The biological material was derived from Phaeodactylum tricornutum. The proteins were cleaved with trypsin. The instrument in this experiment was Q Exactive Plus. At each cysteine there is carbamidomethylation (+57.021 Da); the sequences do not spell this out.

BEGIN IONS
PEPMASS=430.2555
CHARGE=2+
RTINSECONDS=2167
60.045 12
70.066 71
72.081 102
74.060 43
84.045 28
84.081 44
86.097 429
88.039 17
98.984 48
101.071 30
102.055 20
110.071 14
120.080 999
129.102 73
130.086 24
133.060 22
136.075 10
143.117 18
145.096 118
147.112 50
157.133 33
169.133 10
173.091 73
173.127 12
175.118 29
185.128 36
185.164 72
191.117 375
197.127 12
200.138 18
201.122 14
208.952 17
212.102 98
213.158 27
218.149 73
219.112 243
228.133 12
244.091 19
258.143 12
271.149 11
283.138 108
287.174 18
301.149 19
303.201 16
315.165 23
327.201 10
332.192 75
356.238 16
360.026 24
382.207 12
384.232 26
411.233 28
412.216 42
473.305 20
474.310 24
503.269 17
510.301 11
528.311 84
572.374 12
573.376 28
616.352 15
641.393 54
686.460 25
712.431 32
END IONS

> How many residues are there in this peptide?
Residue count: 8.

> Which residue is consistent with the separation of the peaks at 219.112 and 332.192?
The spacing of 113.080 matches leucine or isoleucine (L/I), whose residue mass is 113.084.

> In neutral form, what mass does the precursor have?
858.496 Da, i.e. (m/z − 1.00728) × 2.

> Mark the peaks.
* 120.08 = imm. F
* 86.10 = imm. L/I
* 191.12 = a2
* 219.11 = b2
* 283.14 = int(PNA)
* 72.08 = imm. V
* 212.10 = int(PN)
* 528.31 = b5
* 332.19 = b3
* 218.15 = y2
* 129.10 = y1-H2O
* 185.16 = int(LV-CO)
* 70.07 = imm. P
* 641.39 = y6
* 147.11 = y1
* 84.08 = imm. K-NH3
* 412.22 = y4-NH3
* 185.13 = int(AL)
* 157.13 = int(AL-CO)
* 712.43 = y7
* 411.23 = y4-H2O
* 213.16 = int(LV)
* 130.09 = y1-NH3
* 315.17 = y3-NH3
* 200.14 = y2-H2O
* 201.12 = y2-NH3
* 197.13 = int(VP)
* 382.21 = int(VPNA)
* 510.30 = b5-H2O
* 169.13 = int(VP-CO)

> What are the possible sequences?
FALVPNAK
Match confidence: 99%

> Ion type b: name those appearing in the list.
b2, b3 and b5.

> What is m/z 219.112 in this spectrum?
The ion observed at m/z 219.112 is b2. It represents the first 2 residues (FA), charge 1+.

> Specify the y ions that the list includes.
y1, y2, y6 and y7.